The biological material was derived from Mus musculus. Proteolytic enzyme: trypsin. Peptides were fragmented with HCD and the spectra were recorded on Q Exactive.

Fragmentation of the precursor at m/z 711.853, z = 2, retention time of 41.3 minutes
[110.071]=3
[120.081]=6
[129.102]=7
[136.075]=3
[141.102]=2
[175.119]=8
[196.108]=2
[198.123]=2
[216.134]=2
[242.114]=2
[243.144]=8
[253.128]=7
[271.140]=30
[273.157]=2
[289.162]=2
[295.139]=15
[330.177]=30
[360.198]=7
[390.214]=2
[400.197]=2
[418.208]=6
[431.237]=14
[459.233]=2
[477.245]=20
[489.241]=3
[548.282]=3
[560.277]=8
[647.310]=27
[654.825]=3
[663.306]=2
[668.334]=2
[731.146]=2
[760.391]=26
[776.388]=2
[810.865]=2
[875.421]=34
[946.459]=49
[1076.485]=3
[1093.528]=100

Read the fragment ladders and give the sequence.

The neutral mass calculated from the precursor m/z 711.853 and charge 2+ is 1421.691 Da.

y series, C-terminal end first, starting from the mass of water plus a proton (19.018):
y1 175.119: +156.101 = R
y2 289.162: +114.043 = N
y3 360.198: +71.036 = A
y4 431.237: +71.039 = A
y5 560.277: +129.040 = E
y6 647.310: +87.033 = S
y7 760.391: +113.081 = L/I
y8 875.421: +115.030 = D
y9 946.459: +71.038 = A
y10 1093.528: +147.069 = F
Final y -> MH+: 329.17 = an unassigned stretch

Reading from the N-terminal end, the b series starts at a proton (1.007):
b(n) 330.177: +329.170 = an unassigned stretch
b(n) 477.245: +147.068 = F
b(n) 548.282: +71.037 = A
b(n) 663.306: +115.024 = D
b(n) 776.388: +113.082 = L/I

So far the sequence reads [329.170]FADLSEAANR, with masses in place of the unread parts. I and L are not distinguished.

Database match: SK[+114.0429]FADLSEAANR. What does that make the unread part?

- SK[+114.0429]: calculated 329.170, observed 329.170
Whole peptide: calculated 1421.690 Da, measured 1421.691.

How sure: 99%
Interpreted peaks:
  120.081 imm F
  175.119 y1
  289.162 y2
  330.177 b2
  360.198 y3
  390.214 int. K[+114.0429]F
  431.237 y4
  459.233 b3-H2O
  477.245 b3
  548.282 b4
  560.277 y5
  647.310 y6
  663.306 b5
  668.334 y11^2
  760.391 y7
  776.388 b6
  875.421 y8
  946.459 y9
  1093.528 y10